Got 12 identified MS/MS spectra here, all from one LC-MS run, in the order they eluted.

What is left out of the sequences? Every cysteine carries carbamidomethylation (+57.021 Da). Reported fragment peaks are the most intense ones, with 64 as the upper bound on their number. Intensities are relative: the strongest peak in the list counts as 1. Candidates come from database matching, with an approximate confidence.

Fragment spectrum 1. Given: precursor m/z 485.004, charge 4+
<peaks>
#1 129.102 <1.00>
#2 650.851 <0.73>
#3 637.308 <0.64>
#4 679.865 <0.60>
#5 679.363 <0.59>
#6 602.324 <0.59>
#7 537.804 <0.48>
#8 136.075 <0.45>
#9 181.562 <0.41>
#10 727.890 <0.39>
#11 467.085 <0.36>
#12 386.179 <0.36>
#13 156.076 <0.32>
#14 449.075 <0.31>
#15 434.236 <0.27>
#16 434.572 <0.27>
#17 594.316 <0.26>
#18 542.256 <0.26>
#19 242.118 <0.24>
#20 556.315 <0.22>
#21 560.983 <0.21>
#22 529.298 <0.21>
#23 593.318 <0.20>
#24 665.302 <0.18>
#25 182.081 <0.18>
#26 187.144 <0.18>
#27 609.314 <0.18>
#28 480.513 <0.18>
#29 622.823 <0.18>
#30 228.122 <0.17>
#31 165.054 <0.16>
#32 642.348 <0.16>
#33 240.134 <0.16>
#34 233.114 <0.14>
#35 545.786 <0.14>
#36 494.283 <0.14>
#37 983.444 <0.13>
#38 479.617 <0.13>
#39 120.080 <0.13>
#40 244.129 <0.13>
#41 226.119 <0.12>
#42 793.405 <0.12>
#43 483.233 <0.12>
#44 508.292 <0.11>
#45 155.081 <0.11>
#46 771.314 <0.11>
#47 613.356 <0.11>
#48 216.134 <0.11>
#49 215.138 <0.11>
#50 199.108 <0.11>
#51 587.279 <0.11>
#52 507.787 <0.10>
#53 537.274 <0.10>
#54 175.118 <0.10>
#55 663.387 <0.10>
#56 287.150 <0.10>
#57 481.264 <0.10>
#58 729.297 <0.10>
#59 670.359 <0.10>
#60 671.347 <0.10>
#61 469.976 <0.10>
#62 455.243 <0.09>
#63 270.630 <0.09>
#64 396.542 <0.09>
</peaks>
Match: DGRGPPGPESQSRAKERL - 0.90
PTMs: none
Formula: C79H133N29O28
Cleavages seen: 7 of 17
Organism: Homo sapiens
Peak labels: y8^2 = 494.283 | y9^2 = 537.804 | y10^2 = 602.324 | y11^2 = 650.851 | y11^3 = 434.236 | y12^2 = 679.363 | y13^2 = 727.890 | b4 = 386.179 | b5 = 483.233 | b5^2 = 242.118 | b7 = 637.308 | y9-NH3^2 = 529.298 | y10-H2O^2 = 593.318 | y11-NH3^2 = 642.348 | y12-H2O^2 = 670.359 | b3-H2O^2 = 156.076 | b5-H2O^2 = 233.114 | a7 = 609.314 | y11^3 M+1 = 434.572 | y12^2 M+1 = 679.865

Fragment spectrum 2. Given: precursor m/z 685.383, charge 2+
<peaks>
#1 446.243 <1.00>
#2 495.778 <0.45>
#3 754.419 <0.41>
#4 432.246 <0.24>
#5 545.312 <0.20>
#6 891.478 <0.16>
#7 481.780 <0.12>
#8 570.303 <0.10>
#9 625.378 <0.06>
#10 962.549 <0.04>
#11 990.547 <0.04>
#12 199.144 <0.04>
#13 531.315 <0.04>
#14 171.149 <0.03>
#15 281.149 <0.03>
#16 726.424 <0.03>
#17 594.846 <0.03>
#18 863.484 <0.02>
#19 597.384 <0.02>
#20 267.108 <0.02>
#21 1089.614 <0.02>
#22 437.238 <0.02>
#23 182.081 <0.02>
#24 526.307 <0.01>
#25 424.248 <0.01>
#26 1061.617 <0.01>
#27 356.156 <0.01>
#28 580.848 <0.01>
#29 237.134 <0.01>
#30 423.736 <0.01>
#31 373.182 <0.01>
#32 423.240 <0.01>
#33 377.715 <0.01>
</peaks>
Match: ARQIGVEHVVVY - 0.99
PTMs: none
Formula: C62H100N18O17
Cleavages seen: 7 of 11
Organism: Homo sapiens
Peak labels: y1 = 182.081 | y2 = 281.149 | b5 = 526.307 | b6 = 625.378 | b7 = 754.419 | b7^2 = 377.715 | b8 = 891.478 | b8^2 = 446.243 | b9 = 990.547 | b9^2 = 495.778 | b10 = 1089.614 | b10^2 = 545.312 | b11^2 = 594.846 | b8-H2O^2 = 437.238 | a6 = 597.384 | a7 = 726.424 | a8 = 863.484 | a9 = 962.549 | a10 = 1061.617 | internal-VV-CO = 171.149 | internal-VV = 199.144 | internal-HV = 237.134 | internal-EH = 267.108

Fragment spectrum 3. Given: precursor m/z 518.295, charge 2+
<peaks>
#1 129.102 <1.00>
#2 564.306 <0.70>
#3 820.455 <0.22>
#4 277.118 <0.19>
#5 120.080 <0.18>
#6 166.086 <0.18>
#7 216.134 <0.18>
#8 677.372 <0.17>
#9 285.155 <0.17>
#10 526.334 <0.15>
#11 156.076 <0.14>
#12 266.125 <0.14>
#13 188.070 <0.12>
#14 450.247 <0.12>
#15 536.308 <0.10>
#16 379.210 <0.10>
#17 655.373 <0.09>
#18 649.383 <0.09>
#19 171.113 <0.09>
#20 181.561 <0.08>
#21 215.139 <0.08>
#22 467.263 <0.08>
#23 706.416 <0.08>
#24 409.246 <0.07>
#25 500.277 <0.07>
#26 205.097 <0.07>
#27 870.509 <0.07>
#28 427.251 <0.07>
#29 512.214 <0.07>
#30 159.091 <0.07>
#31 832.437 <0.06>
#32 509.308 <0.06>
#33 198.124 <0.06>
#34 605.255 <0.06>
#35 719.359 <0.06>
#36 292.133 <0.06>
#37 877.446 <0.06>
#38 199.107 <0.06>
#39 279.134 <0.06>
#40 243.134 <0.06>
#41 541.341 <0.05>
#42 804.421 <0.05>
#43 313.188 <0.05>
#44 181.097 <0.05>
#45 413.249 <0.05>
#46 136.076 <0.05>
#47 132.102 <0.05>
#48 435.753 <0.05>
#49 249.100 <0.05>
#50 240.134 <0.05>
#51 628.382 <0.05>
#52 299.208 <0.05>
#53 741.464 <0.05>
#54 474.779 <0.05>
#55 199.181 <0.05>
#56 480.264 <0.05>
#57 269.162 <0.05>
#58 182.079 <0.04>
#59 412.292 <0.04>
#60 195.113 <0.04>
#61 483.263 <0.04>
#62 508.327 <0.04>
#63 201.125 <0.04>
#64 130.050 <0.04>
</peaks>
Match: SKNGLKIEF - 0.99
PTMs: none
Formula: C47H78N12O14
Cleavages seen: 8 of 8
Organism: Homo sapiens
Peak labels: y1 = 166.086 | y4 = 536.308 | y5 = 649.383 | y6 = 706.416 | y7 = 820.455 | y8^2 = 474.779 | b2 = 216.134 | b5 = 500.277 | b6 = 628.382 | b7 = 741.464 | b8 = 870.509 | b8^2 = 435.753 | y2-H2O = 277.118 | b2-H2O = 198.124 | b2-NH3 = 199.107 | b5-NH3 = 483.263 | b8-NH3^2 = 427.251 | internal-NGL = 285.155 | internal-GLK = 299.208 | internal-GLKI = 412.292 | internal-KNGL = 413.249 | F immonium = 120.080

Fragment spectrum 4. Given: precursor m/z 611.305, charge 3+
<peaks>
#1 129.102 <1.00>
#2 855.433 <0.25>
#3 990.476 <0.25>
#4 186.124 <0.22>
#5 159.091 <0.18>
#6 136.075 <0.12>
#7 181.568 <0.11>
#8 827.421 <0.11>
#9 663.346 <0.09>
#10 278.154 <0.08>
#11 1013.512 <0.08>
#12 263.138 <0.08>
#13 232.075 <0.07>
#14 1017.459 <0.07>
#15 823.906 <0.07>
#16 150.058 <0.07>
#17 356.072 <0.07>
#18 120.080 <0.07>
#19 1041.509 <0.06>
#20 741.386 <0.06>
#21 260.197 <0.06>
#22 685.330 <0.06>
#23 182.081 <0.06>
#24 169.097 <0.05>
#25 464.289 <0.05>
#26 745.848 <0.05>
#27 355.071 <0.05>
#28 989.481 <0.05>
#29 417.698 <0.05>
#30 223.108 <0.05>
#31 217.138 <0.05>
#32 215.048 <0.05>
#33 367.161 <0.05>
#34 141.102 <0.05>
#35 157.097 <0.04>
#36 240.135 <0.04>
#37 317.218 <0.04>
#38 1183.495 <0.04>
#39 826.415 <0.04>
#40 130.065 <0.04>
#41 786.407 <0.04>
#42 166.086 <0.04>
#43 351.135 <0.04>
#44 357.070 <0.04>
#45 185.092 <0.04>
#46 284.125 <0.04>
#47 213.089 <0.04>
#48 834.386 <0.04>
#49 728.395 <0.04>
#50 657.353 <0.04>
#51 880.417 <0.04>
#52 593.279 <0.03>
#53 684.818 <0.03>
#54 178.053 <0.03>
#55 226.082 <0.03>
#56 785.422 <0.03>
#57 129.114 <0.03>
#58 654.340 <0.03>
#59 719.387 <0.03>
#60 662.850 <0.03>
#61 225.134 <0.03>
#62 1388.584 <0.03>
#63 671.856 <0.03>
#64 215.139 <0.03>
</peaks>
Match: GKGVVCTLHEGDDFGKL - 0.90
PTMs: only the fixed ones
Formula: C79H126N22O26S
Cleavages seen: 7 of 16
Organism: Homo sapiens
Peak labels: y2 = 260.197 | y3 = 317.218 | y4 = 464.289 | y8 = 880.417 | y9 = 1017.459 | y13^2 = 745.848 | y15^2 = 823.906 | b2 = 186.124 | b13^2 = 684.818 | b2-NH3 = 169.097 | b3-H2O = 225.134 | b7-NH3 = 685.330 | F immonium = 120.080

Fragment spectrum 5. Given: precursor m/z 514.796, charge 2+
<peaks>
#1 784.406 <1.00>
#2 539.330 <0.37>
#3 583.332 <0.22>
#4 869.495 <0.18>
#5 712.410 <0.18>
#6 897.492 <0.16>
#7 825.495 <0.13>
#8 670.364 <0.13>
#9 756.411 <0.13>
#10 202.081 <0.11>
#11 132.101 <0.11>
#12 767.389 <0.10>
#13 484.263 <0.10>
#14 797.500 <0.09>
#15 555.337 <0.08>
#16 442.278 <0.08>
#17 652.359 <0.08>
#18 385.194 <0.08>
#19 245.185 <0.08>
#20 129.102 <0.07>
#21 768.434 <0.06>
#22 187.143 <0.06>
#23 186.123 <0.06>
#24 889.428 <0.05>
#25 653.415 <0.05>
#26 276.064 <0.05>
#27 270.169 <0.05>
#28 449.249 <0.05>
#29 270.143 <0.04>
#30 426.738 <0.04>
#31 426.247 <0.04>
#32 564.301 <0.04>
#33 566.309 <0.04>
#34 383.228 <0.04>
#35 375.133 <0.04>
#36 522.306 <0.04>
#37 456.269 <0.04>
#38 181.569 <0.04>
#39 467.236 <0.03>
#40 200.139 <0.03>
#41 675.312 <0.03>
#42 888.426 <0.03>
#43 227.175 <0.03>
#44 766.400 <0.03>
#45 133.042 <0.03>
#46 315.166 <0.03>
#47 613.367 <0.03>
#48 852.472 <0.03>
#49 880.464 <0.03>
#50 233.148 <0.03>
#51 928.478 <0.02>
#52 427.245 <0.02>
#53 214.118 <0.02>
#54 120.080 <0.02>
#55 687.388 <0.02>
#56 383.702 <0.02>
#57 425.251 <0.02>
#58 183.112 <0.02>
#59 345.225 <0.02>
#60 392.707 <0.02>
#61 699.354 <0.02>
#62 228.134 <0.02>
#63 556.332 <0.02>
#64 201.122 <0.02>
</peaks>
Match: NNRVVSNLL - 0.99
PTMs: none
Formula: C43H77N15O14
Cleavages seen: 6 of 8
Organism: Homo sapiens
Peak labels: y1 = 132.101 | y2 = 245.185 | b3 = 385.194 | b4 = 484.263 | b5 = 583.332 | b6 = 670.364 | b7 = 784.406 | b7^2 = 392.707 | b8 = 897.492 | b8^2 = 449.249 | y2-H2O = 227.175 | b4-NH3 = 467.236 | b5-NH3 = 566.309 | b6-H2O = 652.359 | b7-H2O = 766.400 | b7-H2O^2 = 383.702 | b8-NH3 = 880.464 | a4 = 456.269 | a5 = 555.337 | a7 = 756.411 | a8 = 869.495 | internal-NL-CO = 200.139 | internal-SN = 202.081 | internal-NL = 228.134 | internal-SNL = 315.166 | internal-RVVS = 442.278

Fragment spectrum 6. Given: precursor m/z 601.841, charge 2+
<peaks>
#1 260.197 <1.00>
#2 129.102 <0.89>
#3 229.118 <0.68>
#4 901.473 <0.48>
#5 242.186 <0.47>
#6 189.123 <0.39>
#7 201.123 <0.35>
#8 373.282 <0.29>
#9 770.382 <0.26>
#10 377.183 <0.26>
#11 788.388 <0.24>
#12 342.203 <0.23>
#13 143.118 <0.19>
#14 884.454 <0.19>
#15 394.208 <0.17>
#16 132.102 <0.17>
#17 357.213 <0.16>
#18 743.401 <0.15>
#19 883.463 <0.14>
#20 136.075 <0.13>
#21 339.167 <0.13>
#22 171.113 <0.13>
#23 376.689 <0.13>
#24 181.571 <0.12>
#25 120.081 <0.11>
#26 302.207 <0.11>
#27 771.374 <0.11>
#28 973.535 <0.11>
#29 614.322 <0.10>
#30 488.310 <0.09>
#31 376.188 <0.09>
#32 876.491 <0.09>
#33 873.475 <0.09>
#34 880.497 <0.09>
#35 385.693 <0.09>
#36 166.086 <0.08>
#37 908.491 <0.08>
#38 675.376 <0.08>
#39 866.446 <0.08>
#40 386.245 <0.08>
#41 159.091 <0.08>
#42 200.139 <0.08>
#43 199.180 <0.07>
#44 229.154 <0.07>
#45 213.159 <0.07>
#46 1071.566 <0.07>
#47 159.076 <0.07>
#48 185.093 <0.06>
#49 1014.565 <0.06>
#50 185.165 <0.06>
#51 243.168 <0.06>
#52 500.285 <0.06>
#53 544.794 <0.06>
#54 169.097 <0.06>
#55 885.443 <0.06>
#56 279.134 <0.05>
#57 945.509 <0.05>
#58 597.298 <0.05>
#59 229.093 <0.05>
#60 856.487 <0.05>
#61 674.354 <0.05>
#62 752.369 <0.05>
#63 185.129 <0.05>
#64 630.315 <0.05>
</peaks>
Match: SAKVNNSSLIGL - 0.99
PTMs: none
Formula: C51H91N15O18
Cleavages seen: 7 of 11
Organism: Homo sapiens
Peak labels: y1 = 132.102 | y2 = 189.123 | y3 = 302.207 | b2 = 159.076 | b5 = 500.285 | b6 = 614.322 | b8 = 788.388 | b9 = 901.473 | b10 = 1014.565 | y2-H2O = 171.113 | b6-NH3 = 597.298 | b8-H2O = 770.382 | b8-H2O^2 = 385.693 | b9-H2O = 883.463 | b9-NH3 = 884.454 | a9 = 873.475

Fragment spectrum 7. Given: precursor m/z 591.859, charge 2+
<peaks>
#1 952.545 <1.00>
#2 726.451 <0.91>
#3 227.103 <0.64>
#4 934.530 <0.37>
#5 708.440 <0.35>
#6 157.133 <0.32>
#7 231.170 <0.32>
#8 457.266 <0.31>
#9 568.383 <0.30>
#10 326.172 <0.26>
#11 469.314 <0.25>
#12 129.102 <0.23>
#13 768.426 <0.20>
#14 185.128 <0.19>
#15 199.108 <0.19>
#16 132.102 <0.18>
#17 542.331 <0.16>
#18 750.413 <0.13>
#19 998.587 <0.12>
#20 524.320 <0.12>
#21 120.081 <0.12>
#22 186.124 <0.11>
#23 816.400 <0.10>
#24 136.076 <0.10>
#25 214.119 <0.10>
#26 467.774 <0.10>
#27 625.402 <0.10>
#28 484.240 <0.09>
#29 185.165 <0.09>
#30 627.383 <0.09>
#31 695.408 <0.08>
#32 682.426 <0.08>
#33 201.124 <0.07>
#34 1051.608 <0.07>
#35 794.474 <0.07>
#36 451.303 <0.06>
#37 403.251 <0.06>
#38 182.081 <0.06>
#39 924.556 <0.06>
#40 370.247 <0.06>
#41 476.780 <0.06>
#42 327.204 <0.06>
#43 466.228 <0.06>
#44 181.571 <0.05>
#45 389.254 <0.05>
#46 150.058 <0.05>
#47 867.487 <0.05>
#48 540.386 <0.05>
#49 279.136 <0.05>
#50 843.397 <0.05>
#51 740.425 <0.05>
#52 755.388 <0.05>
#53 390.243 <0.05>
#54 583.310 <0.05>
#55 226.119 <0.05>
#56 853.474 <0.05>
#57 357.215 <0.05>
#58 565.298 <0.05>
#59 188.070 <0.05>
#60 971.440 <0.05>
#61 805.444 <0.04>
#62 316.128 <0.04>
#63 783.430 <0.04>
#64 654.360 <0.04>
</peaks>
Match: ALGKVVGTPEVL - 0.99
PTMs: none
Formula: C54H95N13O16
Cleavages seen: 8 of 11
Organism: Homo sapiens
Peak labels: y1 = 132.102 | y2 = 231.170 | y4 = 457.266 | y10 = 998.587 | b2 = 185.128 | b4 = 370.247 | b5 = 469.314 | b6 = 568.383 | b7 = 625.402 | b8 = 726.451 | b10 = 952.545 | b10^2 = 476.780 | b11 = 1051.608 | b5-H2O = 451.303 | b8-H2O = 708.440 | b9-H2O^2 = 403.251 | b10-H2O = 934.530 | b10-H2O^2 = 467.774 | a2 = 157.133 | a6 = 540.386 | a10 = 924.556 | internal-GK = 186.124 | internal-TP = 199.108 | internal-PE = 227.103 | internal-PEV = 326.172 | internal-VVGT = 357.215

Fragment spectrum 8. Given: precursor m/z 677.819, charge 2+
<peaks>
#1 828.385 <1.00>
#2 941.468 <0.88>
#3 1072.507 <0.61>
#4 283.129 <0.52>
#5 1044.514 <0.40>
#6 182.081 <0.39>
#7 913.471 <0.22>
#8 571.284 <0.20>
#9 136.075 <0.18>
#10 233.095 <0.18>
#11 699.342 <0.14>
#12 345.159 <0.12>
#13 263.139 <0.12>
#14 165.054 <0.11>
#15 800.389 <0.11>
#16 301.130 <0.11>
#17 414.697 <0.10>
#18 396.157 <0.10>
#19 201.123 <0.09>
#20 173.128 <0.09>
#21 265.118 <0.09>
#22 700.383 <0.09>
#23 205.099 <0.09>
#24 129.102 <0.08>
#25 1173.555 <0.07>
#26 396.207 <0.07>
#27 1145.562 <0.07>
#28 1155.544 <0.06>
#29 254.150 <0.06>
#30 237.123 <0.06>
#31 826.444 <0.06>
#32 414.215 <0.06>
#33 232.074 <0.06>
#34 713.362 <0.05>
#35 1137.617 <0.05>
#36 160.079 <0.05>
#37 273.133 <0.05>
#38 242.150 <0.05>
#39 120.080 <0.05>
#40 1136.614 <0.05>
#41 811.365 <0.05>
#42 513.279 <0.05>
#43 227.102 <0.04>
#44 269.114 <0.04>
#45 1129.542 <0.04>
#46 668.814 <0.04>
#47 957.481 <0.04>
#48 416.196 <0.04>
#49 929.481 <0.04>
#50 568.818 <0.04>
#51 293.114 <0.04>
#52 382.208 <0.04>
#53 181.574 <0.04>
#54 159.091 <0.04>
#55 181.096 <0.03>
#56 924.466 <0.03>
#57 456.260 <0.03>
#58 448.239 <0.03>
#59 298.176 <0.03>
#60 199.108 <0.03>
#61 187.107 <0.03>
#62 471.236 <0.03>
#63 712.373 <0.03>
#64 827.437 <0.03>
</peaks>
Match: DLRADQELMTY - 0.99
PTMs: none
Formula: C57H91N15O21S
Cleavages seen: 7 of 10
Organism: Homo sapiens
Peak labels: y1 = 182.081 | y2 = 283.129 | b4 = 456.260 | b5 = 571.284 | b6 = 699.342 | b7 = 828.385 | b7^2 = 414.697 | b8 = 941.468 | b8^2 = 471.236 | b9 = 1072.507 | b10 = 1173.555 | y2-H2O = 265.118 | y3-H2O = 396.157 | b7-NH3 = 811.365 | b10-H2O = 1155.544 | a2 = 201.123 | a7 = 800.389 | a8 = 913.471 | a9 = 1044.514 | a10 = 1145.562 | precursor-H2O^2 = 668.814 | internal-MT-CO = 205.099 | internal-MT = 233.095 | Y immonium = 136.075

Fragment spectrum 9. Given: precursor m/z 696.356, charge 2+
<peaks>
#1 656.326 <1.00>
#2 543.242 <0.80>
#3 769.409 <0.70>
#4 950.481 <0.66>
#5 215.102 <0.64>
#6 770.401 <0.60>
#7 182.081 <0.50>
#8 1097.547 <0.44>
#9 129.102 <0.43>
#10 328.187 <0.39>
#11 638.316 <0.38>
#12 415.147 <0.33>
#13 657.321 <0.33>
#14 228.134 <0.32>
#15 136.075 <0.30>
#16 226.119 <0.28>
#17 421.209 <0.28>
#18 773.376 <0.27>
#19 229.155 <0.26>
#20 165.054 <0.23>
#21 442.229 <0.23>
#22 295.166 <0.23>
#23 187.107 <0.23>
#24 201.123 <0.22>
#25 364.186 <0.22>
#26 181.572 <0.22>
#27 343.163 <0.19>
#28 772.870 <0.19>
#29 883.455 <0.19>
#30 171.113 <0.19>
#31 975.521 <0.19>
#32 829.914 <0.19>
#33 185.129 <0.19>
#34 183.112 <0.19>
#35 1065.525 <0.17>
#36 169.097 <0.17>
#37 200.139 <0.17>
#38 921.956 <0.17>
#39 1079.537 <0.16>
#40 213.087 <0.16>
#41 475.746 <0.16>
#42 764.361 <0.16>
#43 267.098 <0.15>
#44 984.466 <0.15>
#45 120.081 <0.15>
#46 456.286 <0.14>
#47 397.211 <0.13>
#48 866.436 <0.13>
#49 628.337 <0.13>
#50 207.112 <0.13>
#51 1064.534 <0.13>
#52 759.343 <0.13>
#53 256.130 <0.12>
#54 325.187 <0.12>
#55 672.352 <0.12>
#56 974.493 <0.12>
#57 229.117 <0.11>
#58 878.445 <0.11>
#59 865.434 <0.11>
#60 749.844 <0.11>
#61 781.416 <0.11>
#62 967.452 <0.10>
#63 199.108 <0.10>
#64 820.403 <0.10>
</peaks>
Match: VDLNPDSDKIIY - 0.99
PTMs: none
Formula: C62H98N14O22
Cleavages seen: 6 of 11
Peak labels: y1 = 182.081 | y2 = 295.166 | y8 = 950.481 | y8^2 = 475.746 | y9 = 1064.534 | b2 = 215.102 | b3 = 328.187 | b4 = 442.229 | b9 = 984.466 | b10 = 1097.547 | y11-NH3^2 = 638.316 | b10-H2O = 1079.537 | a2 = 187.107 | internal-LNP = 325.187 | internal-DLN = 343.163 | internal-PDSD = 415.147 | internal-PDSDK = 543.242 | internal-PDSDKI = 656.326 | Y immonium = 136.075

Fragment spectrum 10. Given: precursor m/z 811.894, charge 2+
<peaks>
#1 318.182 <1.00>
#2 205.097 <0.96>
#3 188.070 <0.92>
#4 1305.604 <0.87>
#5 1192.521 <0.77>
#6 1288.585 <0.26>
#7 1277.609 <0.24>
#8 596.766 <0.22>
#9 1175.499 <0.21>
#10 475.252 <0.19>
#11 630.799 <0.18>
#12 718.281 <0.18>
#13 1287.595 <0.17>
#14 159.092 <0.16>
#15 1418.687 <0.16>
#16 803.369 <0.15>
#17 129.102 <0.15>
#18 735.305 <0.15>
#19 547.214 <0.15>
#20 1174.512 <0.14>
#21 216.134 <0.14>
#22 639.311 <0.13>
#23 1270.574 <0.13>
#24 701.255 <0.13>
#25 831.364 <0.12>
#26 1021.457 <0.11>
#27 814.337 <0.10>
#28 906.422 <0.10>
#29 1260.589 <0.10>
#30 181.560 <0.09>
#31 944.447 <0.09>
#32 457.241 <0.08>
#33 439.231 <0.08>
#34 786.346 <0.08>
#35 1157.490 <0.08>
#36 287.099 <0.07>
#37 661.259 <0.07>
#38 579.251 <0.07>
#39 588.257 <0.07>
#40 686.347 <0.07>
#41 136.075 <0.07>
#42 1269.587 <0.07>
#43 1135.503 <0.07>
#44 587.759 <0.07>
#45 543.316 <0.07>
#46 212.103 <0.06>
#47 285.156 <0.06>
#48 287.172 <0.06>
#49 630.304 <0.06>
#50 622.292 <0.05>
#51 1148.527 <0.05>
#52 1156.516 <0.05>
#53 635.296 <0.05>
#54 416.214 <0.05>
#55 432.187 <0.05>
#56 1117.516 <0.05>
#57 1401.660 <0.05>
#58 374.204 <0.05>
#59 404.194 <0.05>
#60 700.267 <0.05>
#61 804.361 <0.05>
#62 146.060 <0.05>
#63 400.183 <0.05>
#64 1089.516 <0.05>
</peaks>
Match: SKASTPNGYDNGIIW - 0.98
PTMs: none
Formula: C72H107N19O24
Cleavages seen: 11 of 14
Organism: Homo sapiens
Peak labels: y1 = 205.097 | y2 = 318.182 | y10 = 1148.527 | b2 = 216.134 | b3 = 287.172 | b4 = 374.204 | b5 = 475.252 | b7 = 686.347 | b9 = 906.422 | b10 = 1021.457 | b11 = 1135.503 | b12 = 1192.521 | b12^2 = 596.766 | b13 = 1305.604 | b14 = 1418.687 | b5-H2O = 457.241 | b12-H2O = 1174.512 | b12-NH3 = 1175.499 | b12-H2O^2 = 587.759 | b12-NH3^2 = 588.257 | b13-H2O = 1287.595 | b13-NH3 = 1288.585 | b14-NH3 = 1401.660 | a13 = 1277.609 | internal-PN = 212.103 | internal-NGI = 285.156 | internal-DNG = 287.099 | internal-STPN = 400.183 | internal-PNGY = 432.187 | internal-PNGYD = 547.214 | internal-PNGYDN = 661.259 | Y immonium = 136.075 | W immonium = 159.092

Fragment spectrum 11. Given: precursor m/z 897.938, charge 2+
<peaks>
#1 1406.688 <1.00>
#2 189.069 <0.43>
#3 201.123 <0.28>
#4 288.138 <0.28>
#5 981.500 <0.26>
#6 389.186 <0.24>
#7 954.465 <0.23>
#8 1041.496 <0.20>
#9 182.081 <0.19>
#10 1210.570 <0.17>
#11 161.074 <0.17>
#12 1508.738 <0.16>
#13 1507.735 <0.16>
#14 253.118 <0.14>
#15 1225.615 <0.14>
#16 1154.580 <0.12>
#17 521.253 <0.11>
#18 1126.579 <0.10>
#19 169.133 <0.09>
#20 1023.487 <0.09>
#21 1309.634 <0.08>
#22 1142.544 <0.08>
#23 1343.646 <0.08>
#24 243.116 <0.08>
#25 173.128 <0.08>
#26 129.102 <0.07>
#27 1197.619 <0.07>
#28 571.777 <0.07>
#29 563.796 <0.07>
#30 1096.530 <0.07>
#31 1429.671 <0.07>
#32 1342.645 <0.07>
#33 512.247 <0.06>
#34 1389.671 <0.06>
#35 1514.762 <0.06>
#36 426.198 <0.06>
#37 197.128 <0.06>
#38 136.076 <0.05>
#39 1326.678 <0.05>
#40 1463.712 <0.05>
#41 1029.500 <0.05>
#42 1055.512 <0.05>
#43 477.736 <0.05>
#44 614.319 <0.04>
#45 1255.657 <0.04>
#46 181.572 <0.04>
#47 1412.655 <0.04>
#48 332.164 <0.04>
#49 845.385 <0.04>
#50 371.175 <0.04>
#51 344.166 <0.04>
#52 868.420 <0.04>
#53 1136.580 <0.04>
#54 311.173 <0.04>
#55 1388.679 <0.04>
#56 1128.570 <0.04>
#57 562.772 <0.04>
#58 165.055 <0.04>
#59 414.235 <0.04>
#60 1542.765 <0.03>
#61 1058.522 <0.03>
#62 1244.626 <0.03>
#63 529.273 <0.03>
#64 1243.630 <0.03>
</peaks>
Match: GMVTPVNDLRGSDSIAY - 0.99
PTMs: none
Formula: C76H123N21O27S
Cleavages seen: 13 of 16
Organism: Homo sapiens
Peak labels: y1 = 182.081 | y2 = 253.118 | y8 = 868.420 | y9 = 981.500 | y10 = 1096.530 | y11 = 1210.570 | y12 = 1309.634 | y13 = 1406.688 | y14 = 1507.735 | b2 = 189.069 | b3 = 288.138 | b4 = 389.186 | b12^2 = 614.319 | b13 = 1342.645 | b14 = 1429.671 | b15 = 1542.765 | y8-NH3^2 = 426.198 | y13-H2O = 1388.679 | y13-NH3 = 1389.671 | b4-H2O = 371.175 | b14-NH3 = 1412.655 | a2 = 161.074 | a15 = 1514.762 | internal-PV-CO = 169.133 | internal-VT-CO = 173.128 | internal-PV = 197.128 | internal-VT = 201.123 | internal-PVN = 311.173 | internal-MVT = 332.164 | Y immonium = 136.076 | b13 M+1 = 1343.646 | y14 M+1 = 1508.738

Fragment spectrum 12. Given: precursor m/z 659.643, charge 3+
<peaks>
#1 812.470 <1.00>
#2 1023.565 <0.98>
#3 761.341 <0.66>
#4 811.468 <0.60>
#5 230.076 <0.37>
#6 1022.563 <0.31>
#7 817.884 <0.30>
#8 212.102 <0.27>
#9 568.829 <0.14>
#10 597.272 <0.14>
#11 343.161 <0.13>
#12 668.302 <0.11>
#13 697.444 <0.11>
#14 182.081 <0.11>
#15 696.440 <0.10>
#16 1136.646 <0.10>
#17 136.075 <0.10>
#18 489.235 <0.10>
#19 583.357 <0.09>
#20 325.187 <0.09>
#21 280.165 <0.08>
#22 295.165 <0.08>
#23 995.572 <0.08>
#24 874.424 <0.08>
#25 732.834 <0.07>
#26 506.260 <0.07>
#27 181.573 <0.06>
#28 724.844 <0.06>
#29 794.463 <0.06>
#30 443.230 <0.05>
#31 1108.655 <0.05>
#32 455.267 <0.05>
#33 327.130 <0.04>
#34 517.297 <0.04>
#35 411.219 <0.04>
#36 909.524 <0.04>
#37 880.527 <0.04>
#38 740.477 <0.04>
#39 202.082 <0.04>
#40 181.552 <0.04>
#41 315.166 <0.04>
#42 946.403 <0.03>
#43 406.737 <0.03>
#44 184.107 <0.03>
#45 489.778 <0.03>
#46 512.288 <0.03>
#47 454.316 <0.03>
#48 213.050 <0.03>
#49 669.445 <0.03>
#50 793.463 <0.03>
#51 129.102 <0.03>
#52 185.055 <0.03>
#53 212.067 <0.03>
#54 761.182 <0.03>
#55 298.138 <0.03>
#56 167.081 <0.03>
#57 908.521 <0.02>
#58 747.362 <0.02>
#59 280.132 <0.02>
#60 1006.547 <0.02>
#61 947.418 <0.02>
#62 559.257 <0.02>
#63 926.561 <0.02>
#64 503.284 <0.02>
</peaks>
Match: DNLIGGVDMVTDDDRRW - 0.90
PTMs: none
Formula: C82H129N25O30S
Cleavages seen: 6 of 16
Organism: Homo sapiens
Peak labels: y3 = 517.297 | y9^2 = 597.272 | y12^2 = 732.834 | y13^2 = 761.341 | y14^2 = 817.884 | y15^2 = 874.424 | b2 = 230.076 | b3 = 343.161 | y7-NH3 = 946.403 | b2-H2O = 212.067 | b2-NH3 = 213.050 | a2 = 202.082 | a3 = 315.166

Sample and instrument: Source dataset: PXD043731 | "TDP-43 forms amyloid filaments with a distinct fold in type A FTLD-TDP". The analysed material came from Homo sapiens. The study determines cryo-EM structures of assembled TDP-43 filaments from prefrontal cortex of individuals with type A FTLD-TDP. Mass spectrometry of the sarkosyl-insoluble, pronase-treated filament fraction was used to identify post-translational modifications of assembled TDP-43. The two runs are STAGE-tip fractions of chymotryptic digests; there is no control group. Sarkosyl-insoluble, pronase-treated TDP-43 filaments dissolved in HFIP, reduced, alkylated, chymotrypsin-digested, STAGE-tip fractionated; nanoLC C18 (HSS T3) on Orbitrap Eclipse, DDA HCD MS2. Proteolytic enzyme: chymotrypsin. Fragmentation: HCD; instrument: Orbitrap Eclipse.